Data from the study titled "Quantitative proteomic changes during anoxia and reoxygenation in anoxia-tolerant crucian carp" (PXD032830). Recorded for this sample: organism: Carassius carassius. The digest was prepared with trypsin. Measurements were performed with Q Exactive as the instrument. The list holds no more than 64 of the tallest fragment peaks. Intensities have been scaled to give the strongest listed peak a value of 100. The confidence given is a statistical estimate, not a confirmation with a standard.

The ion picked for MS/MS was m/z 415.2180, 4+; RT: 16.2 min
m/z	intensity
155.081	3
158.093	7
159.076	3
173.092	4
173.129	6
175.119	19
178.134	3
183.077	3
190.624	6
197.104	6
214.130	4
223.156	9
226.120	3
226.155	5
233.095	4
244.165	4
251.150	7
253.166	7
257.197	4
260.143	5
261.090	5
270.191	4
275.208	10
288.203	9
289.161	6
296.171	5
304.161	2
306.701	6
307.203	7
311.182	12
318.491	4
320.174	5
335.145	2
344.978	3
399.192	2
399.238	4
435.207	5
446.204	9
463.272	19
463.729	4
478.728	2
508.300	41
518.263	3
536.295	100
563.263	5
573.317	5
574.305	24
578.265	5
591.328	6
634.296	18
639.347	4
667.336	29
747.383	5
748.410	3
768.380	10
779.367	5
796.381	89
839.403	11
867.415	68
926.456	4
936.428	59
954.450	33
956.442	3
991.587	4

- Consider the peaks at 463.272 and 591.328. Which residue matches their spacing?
  It works out to 128.056, which fits glutamine (Q) (residue mass 128.059).

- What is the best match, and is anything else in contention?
  LREHM(+15.99)EAAIQGMKK (0.99)

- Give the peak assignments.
  - y2, 275.208
- y4, 463.272
- y5, 591.328
- y5++, 296.171
- b2, 270.191
- b3, 399.238
- b4, 536.295
- b8, 954.450
- y2-H2O, 257.197
- y5-NH3, 574.305
- b2-NH3, 253.166
- b8-H2O, 936.428
- b13-H2O++, 747.383
- a4, 508.300
- a8, 926.456